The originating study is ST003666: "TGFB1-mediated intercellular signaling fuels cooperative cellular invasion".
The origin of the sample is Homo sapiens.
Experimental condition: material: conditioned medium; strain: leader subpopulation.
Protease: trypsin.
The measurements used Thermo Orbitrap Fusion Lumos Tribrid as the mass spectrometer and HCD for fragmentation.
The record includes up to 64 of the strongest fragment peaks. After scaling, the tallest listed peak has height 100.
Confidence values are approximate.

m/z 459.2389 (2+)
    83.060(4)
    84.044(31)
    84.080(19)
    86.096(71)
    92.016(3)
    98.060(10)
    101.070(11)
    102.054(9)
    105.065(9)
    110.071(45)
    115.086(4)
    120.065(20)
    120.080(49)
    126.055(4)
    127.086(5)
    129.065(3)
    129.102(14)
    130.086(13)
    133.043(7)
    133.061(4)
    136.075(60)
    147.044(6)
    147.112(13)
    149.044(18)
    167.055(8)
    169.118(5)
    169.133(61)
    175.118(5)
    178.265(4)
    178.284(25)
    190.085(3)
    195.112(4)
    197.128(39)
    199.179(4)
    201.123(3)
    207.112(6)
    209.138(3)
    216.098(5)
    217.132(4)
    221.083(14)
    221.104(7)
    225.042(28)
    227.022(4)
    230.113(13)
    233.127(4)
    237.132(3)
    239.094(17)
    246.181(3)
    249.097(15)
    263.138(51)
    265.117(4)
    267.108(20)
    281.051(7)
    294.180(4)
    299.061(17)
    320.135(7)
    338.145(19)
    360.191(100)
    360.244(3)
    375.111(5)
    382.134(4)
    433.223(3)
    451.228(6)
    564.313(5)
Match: EHALLAYT
Reliability: 55%
Fragment ions:
* 86.096 = Imm-L/I
* 136.075 = Imm-Y
* 110.071 = Imm-H
* 84.044 = Imm-E-H2O
* 267.108 = b2
* 120.065 = y1
* 338.145 = b3
* 249.097 = b2-H2O
* 102.054 = a1
* 320.135 = b3-H2O
* 451.228 = b4
* 564.313 = b5
* 265.117 = y2-H2O
* 433.223 = b4-H2O